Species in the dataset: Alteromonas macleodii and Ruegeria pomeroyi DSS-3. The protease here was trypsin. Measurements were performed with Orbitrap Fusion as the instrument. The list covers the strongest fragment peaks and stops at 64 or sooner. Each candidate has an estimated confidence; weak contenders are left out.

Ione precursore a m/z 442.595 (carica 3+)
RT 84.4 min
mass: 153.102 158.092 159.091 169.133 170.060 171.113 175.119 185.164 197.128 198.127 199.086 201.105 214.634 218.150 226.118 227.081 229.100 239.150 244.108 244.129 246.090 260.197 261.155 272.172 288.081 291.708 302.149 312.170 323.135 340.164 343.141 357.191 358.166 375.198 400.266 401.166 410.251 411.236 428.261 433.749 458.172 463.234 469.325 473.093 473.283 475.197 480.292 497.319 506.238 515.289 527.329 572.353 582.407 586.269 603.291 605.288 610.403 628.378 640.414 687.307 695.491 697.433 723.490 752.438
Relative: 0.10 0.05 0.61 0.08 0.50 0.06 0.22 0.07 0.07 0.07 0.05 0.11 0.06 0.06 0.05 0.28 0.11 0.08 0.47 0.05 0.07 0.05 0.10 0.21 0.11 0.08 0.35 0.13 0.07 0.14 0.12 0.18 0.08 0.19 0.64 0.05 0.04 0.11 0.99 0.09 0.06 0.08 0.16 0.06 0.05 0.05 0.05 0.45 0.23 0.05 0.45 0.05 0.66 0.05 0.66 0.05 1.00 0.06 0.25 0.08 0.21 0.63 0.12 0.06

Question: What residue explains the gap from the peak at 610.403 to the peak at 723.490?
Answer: With a residue mass of 113.084, leucine or isoleucine (L/I) matches the gap of 113.087.

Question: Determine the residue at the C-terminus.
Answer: Lysine, symbol K.

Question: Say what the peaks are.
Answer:
261.16  y2
375.20  y3
506.24  y4
603.29  y5
302.15  y5²⁺
497.32  b5
610.40  b6
723.49  b7
244.13  y2-NH3
586.27  y5-NH3
239.15  b2-NH3
480.29  b5-NH3
469.33  a5
582.41  a6
695.49  a7
343.14  internal PMN

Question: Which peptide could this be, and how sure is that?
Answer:
- VRLGALLPMNNK (confident, 99%)